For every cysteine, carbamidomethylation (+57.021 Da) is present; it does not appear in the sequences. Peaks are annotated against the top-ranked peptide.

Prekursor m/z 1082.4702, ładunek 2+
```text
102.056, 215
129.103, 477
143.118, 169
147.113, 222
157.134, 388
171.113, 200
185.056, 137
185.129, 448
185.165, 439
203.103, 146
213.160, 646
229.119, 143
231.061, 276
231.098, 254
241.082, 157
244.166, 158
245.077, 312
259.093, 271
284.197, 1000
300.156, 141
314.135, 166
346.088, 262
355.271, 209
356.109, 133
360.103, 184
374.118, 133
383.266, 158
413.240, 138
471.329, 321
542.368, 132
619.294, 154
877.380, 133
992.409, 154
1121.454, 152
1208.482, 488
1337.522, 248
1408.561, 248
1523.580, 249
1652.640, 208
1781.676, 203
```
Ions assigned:
284.197,b3
213.160,b2
1208.482,y10
129.103,y1-H2O
185.165,a2
245.077,internal ED
259.093,internal EE
231.098,internal EE-CO
1523.580,y13
1337.522,y11
1408.561,y12
147.113,y1
102.056,immonium E
355.271,a4
1652.640,y14
1781.676,y15
171.113,internal VA
143.118,internal VA-CO
383.266,b4
241.082,internal EE-H2O
619.294,y5
992.409,y8
1121.454,y9
229.119,internal VE
300.156,internal AVE
356.109,internal EED-H2O
877.380,y7
374.118,internal EED
Proposed peptide: LVAVEEDAESEDEEEEDVK
Confidence: 99%
Chemical formula: C88H138N20O43
Mass error: +1.5 ppm
Matched intensity: 73%
Backbone bonds with an ion: 13 of 18
Precursor neutral mass: 2162.926 Da

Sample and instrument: The sample was taken from Homo sapiens. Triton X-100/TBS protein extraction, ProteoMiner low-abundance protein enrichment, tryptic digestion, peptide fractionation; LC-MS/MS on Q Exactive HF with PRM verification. Sample conditions: material: bladder tissue; method: LC-MS/MS, Q Exactive HF. Ion dissociation was performed by HCD.